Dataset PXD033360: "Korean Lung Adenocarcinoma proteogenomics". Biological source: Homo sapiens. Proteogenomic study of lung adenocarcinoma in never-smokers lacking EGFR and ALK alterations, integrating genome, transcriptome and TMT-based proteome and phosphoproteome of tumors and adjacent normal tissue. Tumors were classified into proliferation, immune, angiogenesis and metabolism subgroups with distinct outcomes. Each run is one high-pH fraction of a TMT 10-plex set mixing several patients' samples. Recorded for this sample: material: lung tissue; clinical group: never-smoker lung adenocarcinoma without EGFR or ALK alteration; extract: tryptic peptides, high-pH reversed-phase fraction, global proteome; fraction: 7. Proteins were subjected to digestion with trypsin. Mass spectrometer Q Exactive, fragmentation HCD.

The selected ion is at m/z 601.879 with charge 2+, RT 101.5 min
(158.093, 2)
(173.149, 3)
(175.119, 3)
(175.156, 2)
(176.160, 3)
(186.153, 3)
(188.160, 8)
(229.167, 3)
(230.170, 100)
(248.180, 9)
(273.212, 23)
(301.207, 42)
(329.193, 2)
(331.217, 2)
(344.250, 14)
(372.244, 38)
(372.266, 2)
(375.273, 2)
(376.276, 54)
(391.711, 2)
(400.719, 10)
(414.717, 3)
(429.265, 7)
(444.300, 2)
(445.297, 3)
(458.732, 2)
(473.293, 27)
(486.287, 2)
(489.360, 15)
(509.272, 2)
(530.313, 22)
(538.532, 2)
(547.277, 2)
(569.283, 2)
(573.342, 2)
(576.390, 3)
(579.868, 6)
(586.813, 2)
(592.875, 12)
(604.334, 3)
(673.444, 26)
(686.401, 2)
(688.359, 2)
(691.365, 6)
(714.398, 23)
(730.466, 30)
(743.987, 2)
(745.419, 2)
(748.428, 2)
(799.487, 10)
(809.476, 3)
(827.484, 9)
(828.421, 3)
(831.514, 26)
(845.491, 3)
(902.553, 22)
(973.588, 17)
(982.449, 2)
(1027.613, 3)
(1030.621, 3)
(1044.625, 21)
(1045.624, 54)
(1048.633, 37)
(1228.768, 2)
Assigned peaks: {"376.276": "y1 +K[TMT6plex]", "489.360": "y2 +L", "831.514": "y5 +NLD", "902.553": "y6 +A", "301.207": "b1 +[TMT6plex]-A", "372.244": "b2 +A", "486.287": "b3 +N", "714.398": "b5 +LD", "827.484": "b6 +L", "809.476": "b6-18", "273.212": "a1", "344.250": "a2", "686.401": "a5", "799.487": "a6", "592.875": "precursor-18^2", "230.170": "tag ion"}
Match: [TMT6plex]-AANLDLK[TMT6plex]
Probability: 85%
Also possible: anything else [15%]
Molecular formula: C48[13C]8H97N11[15N]2O15
Theoretical neutral mass: 1201.7436 Da
Bonds covered: 5 of 6
Protein match: Transmembrane channel-like protein 1 (TMC1, Q8TDI8)
Residues: 725-731
Residues whose order the peaks leave open: L4-D5